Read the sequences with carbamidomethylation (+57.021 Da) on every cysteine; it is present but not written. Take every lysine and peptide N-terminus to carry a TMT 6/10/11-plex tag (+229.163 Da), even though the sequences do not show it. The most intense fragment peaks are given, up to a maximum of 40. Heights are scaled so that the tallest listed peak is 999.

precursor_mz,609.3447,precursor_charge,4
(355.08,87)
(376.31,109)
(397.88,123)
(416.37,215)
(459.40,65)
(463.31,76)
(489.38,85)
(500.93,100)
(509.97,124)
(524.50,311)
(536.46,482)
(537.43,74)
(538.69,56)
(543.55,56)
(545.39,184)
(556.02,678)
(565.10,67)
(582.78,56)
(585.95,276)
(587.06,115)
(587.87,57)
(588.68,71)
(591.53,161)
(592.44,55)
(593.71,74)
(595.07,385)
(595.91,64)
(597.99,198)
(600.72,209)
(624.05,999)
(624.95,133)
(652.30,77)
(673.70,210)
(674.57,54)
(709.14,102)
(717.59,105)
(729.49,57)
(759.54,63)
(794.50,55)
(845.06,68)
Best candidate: ETSLEGATAVPLEIPPSHK
Confidence: 90%
Chemical formula: C103[13C]8H182N24[15N]2O34 | Mass error: -1.0 ppm | Bonds covered: 6 of 18 | Protein match: Nascent polypeptide-associated complex subunit alpha, muscle-specific form (Naca, P70670) | Protein positions: 1444-1462 | Organism: Mus musculus | Precursor neutral mass: 2433.350 Da | Order taken from the database: E1-A7, P11-I14, P15-H18
Fragment assignments: y9++ = 624.05 | b9-H2O++ = 536.46 | b10++ = 595.07 | b10-H2O++ = 585.95 | y9+++ = 416.37 | y10++ = 673.70 | b9++ = 545.39 | y5++ = 397.88 | y1 = 376.31 | y11++ = 709.14 | y12++ = 759.54 | y5 = 794.50

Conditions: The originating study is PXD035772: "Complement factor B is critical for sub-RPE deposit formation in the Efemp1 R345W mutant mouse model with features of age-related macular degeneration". The biological material was derived from Mus musculus. The peptides come from proteins digested with trypsin. Note that the data were acquired on Orbitrap Fusion Lumos with CID fragmentation. Fragments were measured at unit resolution, so match them within 0.5 m/z.